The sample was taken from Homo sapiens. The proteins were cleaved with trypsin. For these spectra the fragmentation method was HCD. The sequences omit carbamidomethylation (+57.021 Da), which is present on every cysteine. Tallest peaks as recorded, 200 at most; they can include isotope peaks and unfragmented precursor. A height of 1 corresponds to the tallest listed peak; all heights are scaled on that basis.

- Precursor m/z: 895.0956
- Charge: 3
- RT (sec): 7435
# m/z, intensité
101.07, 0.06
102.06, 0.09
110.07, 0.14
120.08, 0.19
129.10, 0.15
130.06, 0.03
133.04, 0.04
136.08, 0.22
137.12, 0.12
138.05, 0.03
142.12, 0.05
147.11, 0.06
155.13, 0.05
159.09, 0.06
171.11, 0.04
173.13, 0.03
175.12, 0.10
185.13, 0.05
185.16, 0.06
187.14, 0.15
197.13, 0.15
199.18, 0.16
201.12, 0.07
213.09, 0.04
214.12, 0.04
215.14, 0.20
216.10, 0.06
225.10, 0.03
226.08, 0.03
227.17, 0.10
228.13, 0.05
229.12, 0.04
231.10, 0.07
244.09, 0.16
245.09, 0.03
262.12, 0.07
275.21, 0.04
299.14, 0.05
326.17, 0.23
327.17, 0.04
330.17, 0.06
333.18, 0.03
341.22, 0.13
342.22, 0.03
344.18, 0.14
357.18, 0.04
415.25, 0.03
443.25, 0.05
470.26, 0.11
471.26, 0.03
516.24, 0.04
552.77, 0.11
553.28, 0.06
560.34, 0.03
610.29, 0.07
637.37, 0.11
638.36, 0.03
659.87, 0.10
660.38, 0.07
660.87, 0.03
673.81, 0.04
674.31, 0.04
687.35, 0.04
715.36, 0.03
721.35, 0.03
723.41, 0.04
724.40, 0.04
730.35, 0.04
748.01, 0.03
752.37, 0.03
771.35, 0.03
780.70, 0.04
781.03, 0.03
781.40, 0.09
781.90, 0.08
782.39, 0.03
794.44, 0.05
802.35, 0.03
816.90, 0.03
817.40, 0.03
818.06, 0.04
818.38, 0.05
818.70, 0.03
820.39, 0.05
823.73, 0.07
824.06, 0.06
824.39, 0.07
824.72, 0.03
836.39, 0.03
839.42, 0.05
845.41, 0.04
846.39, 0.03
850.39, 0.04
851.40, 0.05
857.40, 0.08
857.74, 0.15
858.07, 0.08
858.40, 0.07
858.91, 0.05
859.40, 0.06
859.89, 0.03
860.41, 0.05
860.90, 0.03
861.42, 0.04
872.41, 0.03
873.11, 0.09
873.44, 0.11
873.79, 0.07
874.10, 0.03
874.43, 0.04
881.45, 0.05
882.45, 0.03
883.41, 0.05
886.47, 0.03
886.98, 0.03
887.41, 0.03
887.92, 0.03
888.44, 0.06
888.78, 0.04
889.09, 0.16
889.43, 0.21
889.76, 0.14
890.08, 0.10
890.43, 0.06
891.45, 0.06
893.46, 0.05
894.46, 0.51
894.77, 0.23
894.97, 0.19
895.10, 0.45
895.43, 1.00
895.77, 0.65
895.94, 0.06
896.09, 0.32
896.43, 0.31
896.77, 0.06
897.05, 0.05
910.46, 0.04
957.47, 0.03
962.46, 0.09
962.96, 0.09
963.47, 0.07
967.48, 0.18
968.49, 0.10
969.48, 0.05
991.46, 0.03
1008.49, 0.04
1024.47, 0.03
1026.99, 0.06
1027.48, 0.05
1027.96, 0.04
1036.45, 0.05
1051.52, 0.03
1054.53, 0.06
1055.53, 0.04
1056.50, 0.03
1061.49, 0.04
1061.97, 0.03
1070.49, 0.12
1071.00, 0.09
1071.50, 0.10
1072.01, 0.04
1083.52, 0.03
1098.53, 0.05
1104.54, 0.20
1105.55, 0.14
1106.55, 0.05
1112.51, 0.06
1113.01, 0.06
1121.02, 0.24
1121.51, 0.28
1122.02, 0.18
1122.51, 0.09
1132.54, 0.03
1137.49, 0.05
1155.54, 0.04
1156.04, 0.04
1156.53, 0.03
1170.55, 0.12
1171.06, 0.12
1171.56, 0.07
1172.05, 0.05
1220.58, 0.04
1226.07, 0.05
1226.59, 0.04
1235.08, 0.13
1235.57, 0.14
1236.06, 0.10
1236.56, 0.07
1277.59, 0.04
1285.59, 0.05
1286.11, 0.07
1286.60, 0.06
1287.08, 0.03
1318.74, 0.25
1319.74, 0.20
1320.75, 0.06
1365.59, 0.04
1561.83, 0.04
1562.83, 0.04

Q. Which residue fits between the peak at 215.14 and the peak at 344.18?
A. Gap 129.04: glutamate (E), residue mass 129.04.

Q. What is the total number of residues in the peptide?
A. 24 residues long.

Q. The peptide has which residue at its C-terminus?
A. Arginine, i.e. R.

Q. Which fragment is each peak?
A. 175.12 (y1 +R) | 637.37 (y5) | 839.42 (y7 +SD) | 910.46 (y8 +A) | 967.48 (y9 +G) | 1104.54 (y10 +H) | 552.77 (y10^2) | 610.29 (y11^2 +D) | 962.46 (y17^2) | 1026.99 (y18^2 +E) | 1070.49 (y19^2 +S) | 1121.02 (y20^2 +T) | 1170.55 (y21^2 +V) | 780.70 (y21^3) | 1235.08 (y22^2 +E) | 1285.59 (y23^2 +T) | 857.40 (y23^3) | 215.14 (b2 +IT) | 344.18 (b3 +E) | 443.25 (b4 +V) | 887.41 (b16^2) | 1061.49 (y19-H2O^2) | 1061.97 (y19-NH3^2) | 1112.51 (y20-NH3^2) | 1226.07 (y22-H2O^2) | 197.13 (b2-H2O) | 326.17 (b3-H2O) | 850.39 (b15-NH3^2) | 187.14 (a2) | 415.25 (a4) | 889.09 (p-H2O^3) | 895.10 (p^3) | 173.13 (int VT-CO) | 201.12 (int VT) | 213.09 (int TE-H2O) | 216.10 (int GAS) | 229.12 (int EV) | 231.10 (int TE) | 330.17 (int TEV) | 102.06 (imm E) | 110.07 (imm H) | 120.08 (imm F) | 136.08 (imm Y) | 159.09 (imm W) | 327.17 (b3-H2O+i) | 553.28 (y10^2+i) | 781.03 (y21^3+i) | 857.74 (y23^3+i) | 858.07 (y23^3+2i) | 858.40 (y23^3+3i) | 889.43 (p-H2O^3+i) | 889.76 (p-H2O^3+2i) | 895.43 (p^3+i) | 895.77 (p^3+2i) | 962.96 (y17^2+i) | 963.47 (y17^2+2i) | 968.49 (y9+i) | 969.48 (y9+2i) | 1071.00 (y19^2+i) | 1071.50 (y19^2+2i) | 1072.01 (y19^2+3i) | 1105.55 (y10+i) | 1106.55 (y10+2i) | 1113.01 (y20-NH3^2+i) | 1121.51 (y20^2+i) | 1122.02 (y20^2+2i) | 1122.51 (y20^2+3i) | 1171.06 (y21^2+i) | 1171.56 (y21^2+2i) | 1235.57 (y22^2+i)

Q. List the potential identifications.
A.
  ITEVTSEGFRGTWDHGASDVSLYR (99%)